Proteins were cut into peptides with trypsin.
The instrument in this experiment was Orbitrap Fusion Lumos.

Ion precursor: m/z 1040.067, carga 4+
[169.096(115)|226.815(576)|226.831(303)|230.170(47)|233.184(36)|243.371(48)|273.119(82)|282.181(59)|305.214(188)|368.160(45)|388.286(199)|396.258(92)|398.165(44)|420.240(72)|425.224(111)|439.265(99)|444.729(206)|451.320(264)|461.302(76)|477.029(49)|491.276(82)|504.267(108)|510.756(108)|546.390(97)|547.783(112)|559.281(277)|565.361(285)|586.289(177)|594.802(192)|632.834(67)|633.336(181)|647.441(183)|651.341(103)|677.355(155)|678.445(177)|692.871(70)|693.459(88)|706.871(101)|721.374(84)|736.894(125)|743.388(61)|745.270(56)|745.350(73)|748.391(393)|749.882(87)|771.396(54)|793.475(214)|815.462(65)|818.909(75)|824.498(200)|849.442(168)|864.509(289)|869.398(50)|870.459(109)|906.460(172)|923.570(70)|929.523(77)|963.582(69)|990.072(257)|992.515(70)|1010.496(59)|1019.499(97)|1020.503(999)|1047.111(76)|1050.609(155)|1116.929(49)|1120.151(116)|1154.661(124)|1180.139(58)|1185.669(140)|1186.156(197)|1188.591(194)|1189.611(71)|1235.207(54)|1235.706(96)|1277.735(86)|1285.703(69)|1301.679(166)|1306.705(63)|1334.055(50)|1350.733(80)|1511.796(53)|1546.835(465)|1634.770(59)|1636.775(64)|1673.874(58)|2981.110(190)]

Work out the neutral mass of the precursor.
The m/z less the proton mass (1.00728), all multiplied by 4, is 4156.239 Da.

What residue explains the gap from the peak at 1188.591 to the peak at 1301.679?
The interval measures 113.088 and matches leucine or isoleucine (L/I), residue mass 113.084.

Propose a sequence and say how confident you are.
(tmtpro)-DAWATGNPALRGSSVMFLK(tmtpro)PGDQVSVADLNK(tmtpro)
Probability correct: 99%

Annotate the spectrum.
169.096 internal PA, 273.119 internal TGN, 282.181 internal PAL, 305.214 whole tag, 398.165 internal PGDQ, 420.240 b1, 451.320 y1, 491.276 b2, 546.390 internal LK(tmtpro), 565.361 y2, 677.355 b3, 678.445 y3, 693.459 internal FLK(tmtpro), 748.391 b4, 793.475 y4, 824.498 internal MFLK(tmtpro), 849.442 b5, 864.509 y5, 906.460 b6, 963.582 y6, 990.072 y13++, 992.515 a7, 1020.503 b7, 1050.609 y7, 1120.151 y15++, 1185.669 y16++, 1188.591 b9, 1235.207 y17++, 1235.706 y17++ iso1, 1277.735 y9, 1301.679 b10, 1350.733 y20++, 1546.835 y12

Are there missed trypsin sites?
1, on the C-terminal side of R11.

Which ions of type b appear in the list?
b1, b2, b3, b4, b5, b6, b7, b9 and b10.

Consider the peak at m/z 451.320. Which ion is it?
The peak at m/z 451.320 is assigned to y1, which represents the last residue (K), charge 1+.

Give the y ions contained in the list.
y1, y2, y3, y4, y5, y6, y7, y9, y12, y13, y15, y16, y17 and y20.